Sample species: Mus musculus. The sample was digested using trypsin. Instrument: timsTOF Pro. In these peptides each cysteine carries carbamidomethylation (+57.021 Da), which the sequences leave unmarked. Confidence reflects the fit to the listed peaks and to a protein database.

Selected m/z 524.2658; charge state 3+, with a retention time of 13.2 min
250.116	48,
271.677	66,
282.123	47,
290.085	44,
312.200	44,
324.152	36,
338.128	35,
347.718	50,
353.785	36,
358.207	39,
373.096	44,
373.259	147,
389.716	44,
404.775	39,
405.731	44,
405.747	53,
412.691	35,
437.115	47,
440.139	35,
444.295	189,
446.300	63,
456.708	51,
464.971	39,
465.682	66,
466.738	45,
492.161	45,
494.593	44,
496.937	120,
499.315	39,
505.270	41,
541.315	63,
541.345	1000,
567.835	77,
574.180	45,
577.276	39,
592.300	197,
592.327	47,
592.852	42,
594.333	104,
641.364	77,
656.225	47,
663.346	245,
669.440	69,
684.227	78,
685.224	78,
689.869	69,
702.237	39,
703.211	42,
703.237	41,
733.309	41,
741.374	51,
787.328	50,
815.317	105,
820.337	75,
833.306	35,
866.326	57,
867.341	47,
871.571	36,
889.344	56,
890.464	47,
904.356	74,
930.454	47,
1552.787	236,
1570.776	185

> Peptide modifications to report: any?
Yes. Modification entry: oxidation on M3.

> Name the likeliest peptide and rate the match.
ECM(ox)HGALSKPAVVR (confident)

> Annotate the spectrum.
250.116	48 ?,
271.677	66 ?,
282.123	47 ?,
290.085	44 b2,
312.200	44 ?,
324.152	36 ?,
338.128	35 ?,
347.718	50 ?,
353.785	36 ?,
358.207	39 ?,
373.096	44 ?,
373.259	147 y3,
389.716	44 ?,
404.775	39 ?,
405.731	44 ?,
405.747	53 ?,
412.691	35 ?,
437.115	47 b3,
440.139	35 ?,
444.295	189 y4,
446.300	63 ?,
456.708	51 ?,
464.971	39 ?,
465.682	66 ?,
466.738	45 ?,
492.161	45 ?,
494.593	44 ?,
496.937	120 ?,
499.315	39 y10++,
505.270	41 ?,
541.315	63 ?,
541.345	1000 y5,
567.835	77 y11++,
574.180	45 b4,
577.276	39 ?,
592.300	197 ?,
592.327	47 ?,
592.852	42 ?,
594.333	104 ?,
641.364	77 y12++,
656.225	47 ?,
663.346	245 ?,
669.440	69 y6,
684.227	78 b6-H2O,
685.224	78 ?,
689.869	69 ?,
702.237	39 b6,
703.211	42 ?,
703.237	41 ?,
733.309	41 ?,
741.374	51 ?,
787.328	50 a7,
815.317	105 b7,
820.337	75 ?,
833.306	35 ?,
866.326	57 ?,
867.341	47 ?,
871.571	36 ?,
889.344	56 ?,
890.464	47 ?,
904.356	74 ?,
930.454	47 ?,
1552.787	236 ?,
1570.776	185 ?

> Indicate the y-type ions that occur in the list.
y3, y4, y5, y6, y10, y11 and y12.

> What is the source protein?
Isoform 2 of Ubiquitin-associated protein 2-like (Ubap2l, Q80X50-2), residues 149 to 162.